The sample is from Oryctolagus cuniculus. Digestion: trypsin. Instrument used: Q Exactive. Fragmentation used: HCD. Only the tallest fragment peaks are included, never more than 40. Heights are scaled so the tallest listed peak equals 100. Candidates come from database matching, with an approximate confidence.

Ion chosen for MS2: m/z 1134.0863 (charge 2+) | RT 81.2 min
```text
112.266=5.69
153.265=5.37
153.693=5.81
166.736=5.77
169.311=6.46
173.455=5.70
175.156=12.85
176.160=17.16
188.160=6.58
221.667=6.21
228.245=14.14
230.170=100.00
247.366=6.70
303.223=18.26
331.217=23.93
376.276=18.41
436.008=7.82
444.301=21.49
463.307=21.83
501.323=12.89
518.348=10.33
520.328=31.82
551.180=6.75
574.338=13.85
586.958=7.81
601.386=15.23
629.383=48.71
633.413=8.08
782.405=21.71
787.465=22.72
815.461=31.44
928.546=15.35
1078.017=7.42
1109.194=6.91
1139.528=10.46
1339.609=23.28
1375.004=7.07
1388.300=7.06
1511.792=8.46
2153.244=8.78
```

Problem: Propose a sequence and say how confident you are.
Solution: (tmt)-TLGQWIAENQDC(mmts)LGSK(tmt)
Confidence: near certain, 99%

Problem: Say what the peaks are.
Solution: 230.17 is whole tag; 629.38 is b(4); 520.33 is y(3); 815.46 is b(5); 331.22 is b(1); 1339.61 is y(10); 787.47 is a(5); 463.31 is y(2); 782.41 is y(5); 444.30 is b(2); 376.28 is y(1); 303.22 is a(1); 928.55 is b(6); 601.39 is a(4); 501.32 is b(3); 1139.53 is y(8); 633.41 is y(4)

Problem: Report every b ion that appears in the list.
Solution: b1, b2, b3, b4, b5 and b6.